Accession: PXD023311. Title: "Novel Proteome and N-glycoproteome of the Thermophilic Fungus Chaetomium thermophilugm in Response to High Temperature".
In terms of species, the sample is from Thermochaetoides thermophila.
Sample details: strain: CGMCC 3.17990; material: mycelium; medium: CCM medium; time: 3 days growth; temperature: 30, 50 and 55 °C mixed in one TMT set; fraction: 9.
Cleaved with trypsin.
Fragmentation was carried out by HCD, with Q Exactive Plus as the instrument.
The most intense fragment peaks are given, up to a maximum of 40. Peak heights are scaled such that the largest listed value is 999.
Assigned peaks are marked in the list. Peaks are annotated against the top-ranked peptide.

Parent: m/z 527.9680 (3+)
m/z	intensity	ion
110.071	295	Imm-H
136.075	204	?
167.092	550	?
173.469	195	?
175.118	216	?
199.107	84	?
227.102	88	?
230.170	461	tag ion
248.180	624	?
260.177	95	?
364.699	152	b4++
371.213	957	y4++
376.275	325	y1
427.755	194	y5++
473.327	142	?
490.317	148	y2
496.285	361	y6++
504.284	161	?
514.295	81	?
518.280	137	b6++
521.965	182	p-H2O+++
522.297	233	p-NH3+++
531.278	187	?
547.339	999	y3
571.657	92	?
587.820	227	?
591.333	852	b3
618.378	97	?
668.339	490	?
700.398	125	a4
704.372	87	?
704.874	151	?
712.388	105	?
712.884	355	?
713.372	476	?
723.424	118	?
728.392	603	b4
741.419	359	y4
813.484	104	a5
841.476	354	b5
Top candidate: (tmt)-FVDHLH(cam)GNK(tmt)
Conf.: strong
PTMs: a TMT 6/10/11-plex tag on the N-terminus, carbamidomethylation on H6 and a TMT 6/10/11-plex tag on K9
Cleavages seen: 6 of 8
From protein: Probable alpha/beta-glucosidase agdC (CTHT_0050770, G0SD45)
Organism: Chaetomium thermophilum
Measured neutral mass: 1580.882 Da
Residues whose order the peaks leave open: F1-D3